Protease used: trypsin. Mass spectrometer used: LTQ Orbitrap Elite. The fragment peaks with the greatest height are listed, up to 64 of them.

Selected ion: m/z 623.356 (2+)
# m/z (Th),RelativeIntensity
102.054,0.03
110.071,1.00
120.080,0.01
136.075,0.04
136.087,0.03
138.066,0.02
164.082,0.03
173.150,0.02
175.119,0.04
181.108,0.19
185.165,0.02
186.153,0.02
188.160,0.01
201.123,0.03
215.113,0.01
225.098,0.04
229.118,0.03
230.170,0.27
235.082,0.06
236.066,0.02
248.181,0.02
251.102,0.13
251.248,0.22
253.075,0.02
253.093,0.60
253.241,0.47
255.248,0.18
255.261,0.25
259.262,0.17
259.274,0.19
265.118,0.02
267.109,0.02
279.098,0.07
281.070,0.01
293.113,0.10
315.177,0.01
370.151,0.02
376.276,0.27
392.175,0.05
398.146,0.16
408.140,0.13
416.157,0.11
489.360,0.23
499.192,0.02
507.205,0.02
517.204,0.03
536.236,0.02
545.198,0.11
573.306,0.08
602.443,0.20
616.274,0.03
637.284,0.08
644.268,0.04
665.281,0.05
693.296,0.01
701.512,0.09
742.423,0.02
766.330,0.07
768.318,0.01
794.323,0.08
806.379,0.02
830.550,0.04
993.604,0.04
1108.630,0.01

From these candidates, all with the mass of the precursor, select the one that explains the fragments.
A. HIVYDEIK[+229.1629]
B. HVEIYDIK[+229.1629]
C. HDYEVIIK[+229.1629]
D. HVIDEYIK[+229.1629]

HDYEVIIK[+229.1629], listed as C.

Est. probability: 0.99
Peak annotations: {"imm E": 102.054, "imm H": 110.071, "imm Y": 136.075, "int. EV-CO": 201.123, "a2": 225.098, "int. EV": 229.118, "tag ion": 230.170, "b2-H2O": 235.082, "int. DY-CO": 251.102, "b2": 253.093, "int. YE-CO": 265.118, "int. DY": 279.098, "int. YE": 293.113, "y1": 376.276, "b3-H2O": 398.146, "int. DYE": 408.140, "b3": 416.157, "y2": 489.360, "int. DYEV": 507.205, "a4": 517.204, "b4": 545.198, "y3": 602.443, "a5": 616.274, "b5": 644.268, "y4": 701.512, "y5": 830.550}